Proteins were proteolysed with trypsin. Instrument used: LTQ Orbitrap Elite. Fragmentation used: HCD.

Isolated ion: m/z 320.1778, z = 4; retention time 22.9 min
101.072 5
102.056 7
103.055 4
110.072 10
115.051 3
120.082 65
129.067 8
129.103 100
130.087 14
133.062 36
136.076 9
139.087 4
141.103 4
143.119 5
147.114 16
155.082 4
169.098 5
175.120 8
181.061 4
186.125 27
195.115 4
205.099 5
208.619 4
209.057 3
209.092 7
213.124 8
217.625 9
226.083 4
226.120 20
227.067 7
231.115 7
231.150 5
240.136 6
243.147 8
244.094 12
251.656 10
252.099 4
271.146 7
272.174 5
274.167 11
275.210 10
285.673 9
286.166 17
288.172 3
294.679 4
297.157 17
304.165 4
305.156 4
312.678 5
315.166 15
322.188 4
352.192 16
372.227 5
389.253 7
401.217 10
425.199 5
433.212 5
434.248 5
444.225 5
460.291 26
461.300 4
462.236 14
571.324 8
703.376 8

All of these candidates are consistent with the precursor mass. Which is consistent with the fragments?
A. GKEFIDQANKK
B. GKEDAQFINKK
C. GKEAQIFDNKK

GKEFIDQANKK, choice A. Matched b and y fragment ions: 10 for A, 5 for B and 5 for C.

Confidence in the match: 99%
Ions assigned:
147.114 → y1
275.210 → y2
389.253 → y3
460.291 → y4
294.679 → y5^2
703.376 → y6
352.192 → y6^2
186.125 → b2
315.166 → b3
462.236 → b4
129.103 → y1-H2O
130.087 → y1-NH3
372.227 → y3-NH3
571.324 → y5-NH3
286.166 → y5-NH3^2
169.098 → b2-NH3
297.157 → b3-H2O
444.225 → b4-H2O
243.147 → NK internal
244.094 → DQ internal
101.072 → imm. Q
102.056 → imm. E
120.082 → imm. F